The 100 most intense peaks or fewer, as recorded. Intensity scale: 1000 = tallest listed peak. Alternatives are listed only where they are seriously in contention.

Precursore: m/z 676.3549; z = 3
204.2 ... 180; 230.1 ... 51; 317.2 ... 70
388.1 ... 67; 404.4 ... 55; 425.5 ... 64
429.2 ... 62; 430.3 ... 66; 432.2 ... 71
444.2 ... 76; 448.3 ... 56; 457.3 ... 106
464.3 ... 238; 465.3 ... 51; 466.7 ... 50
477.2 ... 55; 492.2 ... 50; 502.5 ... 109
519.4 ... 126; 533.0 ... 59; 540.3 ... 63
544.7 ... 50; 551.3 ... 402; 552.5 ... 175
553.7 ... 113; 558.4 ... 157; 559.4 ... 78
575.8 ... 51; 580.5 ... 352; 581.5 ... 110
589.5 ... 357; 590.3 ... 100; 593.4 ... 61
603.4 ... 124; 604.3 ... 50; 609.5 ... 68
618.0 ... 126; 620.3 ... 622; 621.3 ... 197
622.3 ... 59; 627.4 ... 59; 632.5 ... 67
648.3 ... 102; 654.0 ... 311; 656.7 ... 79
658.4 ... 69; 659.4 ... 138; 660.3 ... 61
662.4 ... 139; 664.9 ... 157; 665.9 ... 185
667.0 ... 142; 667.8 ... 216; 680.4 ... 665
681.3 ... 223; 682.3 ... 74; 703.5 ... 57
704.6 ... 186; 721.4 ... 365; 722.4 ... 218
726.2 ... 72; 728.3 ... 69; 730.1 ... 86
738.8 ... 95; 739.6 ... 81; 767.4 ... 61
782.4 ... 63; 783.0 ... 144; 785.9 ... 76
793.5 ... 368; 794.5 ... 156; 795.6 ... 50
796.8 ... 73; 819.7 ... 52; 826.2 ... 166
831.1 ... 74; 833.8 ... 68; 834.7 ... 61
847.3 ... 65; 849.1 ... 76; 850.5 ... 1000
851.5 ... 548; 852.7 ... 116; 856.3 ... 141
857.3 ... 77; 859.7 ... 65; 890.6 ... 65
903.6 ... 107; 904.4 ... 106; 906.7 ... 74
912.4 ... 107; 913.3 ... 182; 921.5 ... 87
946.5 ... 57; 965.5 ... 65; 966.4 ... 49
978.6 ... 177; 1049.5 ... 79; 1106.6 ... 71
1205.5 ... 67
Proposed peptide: TKINYTPSGSGAGIESFIGK (0.99)
Bonds covered: 12 of 19
Order taken from the database: T1-N4, P7-S10, G19-K20
Annotation:
- 204.2: y2+
- 317.2: y3+
- 464.3: y4+
- 551.3: y5+
- 680.4: y6+
- 793.5: y7+
- 850.5: y8+
- 921.5: y9+
- 978.6: y10+
- 654.0: y14++
- 704.6: y15++
- 785.9: y16++
- 457.3: b4+
- 620.3: b5+
- 721.4: b6+
- 1049.5: b10+
- 1106.6: b11+
- 589.5: b12++
- 618.0: b13++
- 738.8: b15++
- 782.4: b16++
- 856.3: b17++
- 912.4: b18++
- 662.4: y6-H2O+
- 603.4: b5-NH3+
- 580.5: b12-H2O++
- 730.1: b15-H2O++
- 903.6: b18-H2O++ or y9-H2O+
- 465.3: y4+ iso1
- 604.3: b5-NH3+ iso1
- 621.3: b5+ iso1
- 681.3: y6+ iso1
- 722.4: b6+ iso1
- 794.5: y7+ iso1
- 851.5: y8+ iso1

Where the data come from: In terms of species, the sample is from Cutibacterium granulosum DSM 20700. Digestion of the proteins employed trypsin. Fragment spectra were generated by CID and measured on Orbitrap Fusion Lumos. Expect fragment mass errors of up to 0.5 m/z.